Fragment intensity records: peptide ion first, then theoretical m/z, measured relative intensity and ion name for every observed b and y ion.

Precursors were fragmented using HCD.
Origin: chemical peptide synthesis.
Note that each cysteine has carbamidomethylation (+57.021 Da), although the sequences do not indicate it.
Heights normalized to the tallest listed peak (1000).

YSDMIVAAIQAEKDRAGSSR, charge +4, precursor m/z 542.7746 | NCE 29
	730.384 1000 y14 2+
	779.918 930 y15 2+
	694.866 460 y13 2+
	520.281 410 y15 3+
	669.009 400 y19 3+
	639.999 390 y18 3+
	602.805 360 y11 2+
	538.776 280 y10 2+
	557.976 270 y16 3+
	659.347 260 y12 2+
	836.460 230 y16 2+
	487.259 200 y14 3+
	366.130 160 b3
	601.656 160 y17 3+
	251.103 150 b2
	463.580 90 y13 3+
	439.901 80 y12 3+
	503.257 60 y9 2+
	438.736 30 y8 2+
	497.170 30 b4
	901.981 30 y17 2+
	610.254 20 b5
	633.343 20 y6
	851.397 20 b8
	175.119 10 y1
	317.175 10 y6 2+

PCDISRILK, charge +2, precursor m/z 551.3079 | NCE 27
	844.525 1000 y7
	478.255 730 b8 2+
	502.781 710 y8 2+
	1004.556 680 y8
	955.503 570 b8
	258.091 560 b2
	421.713 400 b7 2+
	147.113 390 y1
	373.118 380 b3
	729.498 350 y6
	616.414 320 y5
	842.419 220 b7
	260.197 170 y2
	486.202 110 b4
	729.335 100 b6
	365.171 90 b6 2+
	373.281 50 y3
	529.382 40 y4
	573.234 30 b5
	422.766 20 y7 2+

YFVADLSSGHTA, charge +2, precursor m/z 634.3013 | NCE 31
	311.139 1000 b2
	957.464 630 y10
	858.395 620 y9
	787.358 280 y8
	559.247 250 y6
	410.207 210 b3
	672.331 190 y7
	328.162 170 y3
	472.215 120 y5
	796.388 90 b7
	385.183 70 y4
	1104.532 70 y11
	940.441 50 b9